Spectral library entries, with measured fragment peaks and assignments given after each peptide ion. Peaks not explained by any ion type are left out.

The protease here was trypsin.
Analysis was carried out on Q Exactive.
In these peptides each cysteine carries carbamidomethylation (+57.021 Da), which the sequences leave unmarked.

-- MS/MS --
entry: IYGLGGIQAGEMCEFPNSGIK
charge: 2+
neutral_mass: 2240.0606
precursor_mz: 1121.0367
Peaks
228.1326 = 10 [GLG internal]
249.1578 = 21 [a2]
277.1529 = 19 [b2]
285.1544 = 8 [GLGG internal]
317.2174 = 9 [y3]
334.1740 = 53 [b3]
391.1957 = 7 [YGLG internal]
404.2482 = 11 [y4]
469.2372 = 8 [PNSGI internal]
533.3046 = 26 [a6]
561.3009 = 18 [b6]
597.3328 = 9 [y6-18]
598.3204 = 8 [y6-17]
615.3427 = 100 [y6]
762.4117 = 26 [y7]
891.4440 = 10 [y8]
1051.4822 = 16 [y9]
1311.5524 = 8 [y11]
1368.5863 = 45 [y12]
1439.6201 = 40 [y13]
1550.6609 = 25 [y14-17]
1567.6729 = 23 [y14]
1680.7633 = 8 [y15]
1737.7968 = 9 [y16]
Estimated probability: 0.99